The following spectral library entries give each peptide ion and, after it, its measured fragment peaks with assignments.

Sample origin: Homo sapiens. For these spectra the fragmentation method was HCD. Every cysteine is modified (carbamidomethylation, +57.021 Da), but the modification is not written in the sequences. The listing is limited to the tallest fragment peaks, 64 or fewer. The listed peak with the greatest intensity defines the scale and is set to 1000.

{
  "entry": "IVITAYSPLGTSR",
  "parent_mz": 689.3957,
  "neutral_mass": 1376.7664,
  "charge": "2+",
  "peakList": [[120.082,20],[129.104,19],[136.077,47,"Y immonium"],[142.124,20],[173.094,39,"internal TA"],[175.121,49,"y1"],[185.131,18],[185.167,584,"a2"],[187.146,282,"internal IT-CO"],[197.130,81,"internal IT-H2O"],[213.162,820,"b2"],[215.141,187,"internal IT"],[262.153,27,"y2"],[268.168,174,"internal PLG"],[281.225,28],[286.179,73,"internal ITA"],[296.200,51,"internal VIT-H2O"],[302.175,18],[314.209,49,"internal VIT"],[315.685,21,"y6++"],[326.247,115,"b3"],[336.159,33,"internal TAY"],[355.201,20,"internal SPLG"],[367.237,204],[381.251,27],[385.248,99,"internal VITA"],[405.180,12],[409.285,89,"b4-H2O"],[420.225,57,"y4"],[421.246,28],[427.297,83,"b4"],[449.243,42,"internal ITAY"],[470.336,19,"a5"],[480.321,77,"b5-H2O"],[498.333,46,"b5"],[500.255,19],[518.265,24,"y10-NH3++"],[530.300,21],[536.275,20],[548.312,50],[574.308,36],[583.317,19,"y11++"],[612.351,19,"y6-H2O"],[613.341,44,"y6-NH3"],[617.335,19],[630.363,491,"y6"],[680.391,24,"prec-H2O++"],[700.374,31,"y7-NH3"],[717.395,626,"y7"],[761.288,55],[862.452,23,"y8-H2O"],[880.460,999,"y8"],[890.329,86],[951.498,665,"y9"],[1008.518,27],[1021.359,19],[1034.538,27,"y10-H2O"],[1052.546,1000,"y10"],[1062.531,19],[1078.394,82],[1147.621,24,"y11-H2O"],[1165.417,254],[1165.637,566,"y11"],[1264.705,30,"y12"]]
}
Probability: 0.99

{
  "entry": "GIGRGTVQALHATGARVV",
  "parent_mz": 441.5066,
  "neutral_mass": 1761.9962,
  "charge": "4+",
  "peakList": [[101.071,73,"Q immonium"],[110.072,577,"H immonium"],[120.081,139],[129.102,135],[130.087,107],[131.118,131],[136.076,63],[143.118,1000,"a2"],[146.060,55],[147.113,162],[171.113,103,"b2"],[174.055,168],[185.165,110],[197.165,113],[209.104,89,"internal HA"],[213.161,52],[233.165,129],[251.150,49,"internal LH"],[261.160,66],[274.122,83],[278.154,78],[298.188,65],[307.193,172],[322.188,75,"internal ALH"],[332.161,105],[335.685,51],[349.191,78],[389.226,104],[396.728,65,"y8-H2O++"],[405.733,438,"y8++"],[420.228,115],[433.220,52],[446.760,59],[460.757,139],[462.276,47,"y9++"],[496.276,65],[497.794,141,"y10++"],[498.615,66],[498.950,83],[501.316,172,"y5"],[514.308,48,"a6"],[524.293,52,"b6-H2O"],[525.635,89],[525.966,219],[528.288,93],[531.638,692,"y16+++"],[531.972,737,"y16+++ isotope"],[542.307,124,"b6"],[551.268,385],[552.819,133,"y11-H2O++"],[553.313,314,"y11-NH3++"],[561.822,95,"y11++"],[599.330,54],[602.362,372,"y6"],[641.374,66,"b7"],[642.372,74],[669.347,65],[670.363,196],[673.400,593,"y7"],[752.315,50],[755.451,119],[769.336,246],[783.448,281],[810.459,239,"y8"]]
}
Probability: 0.99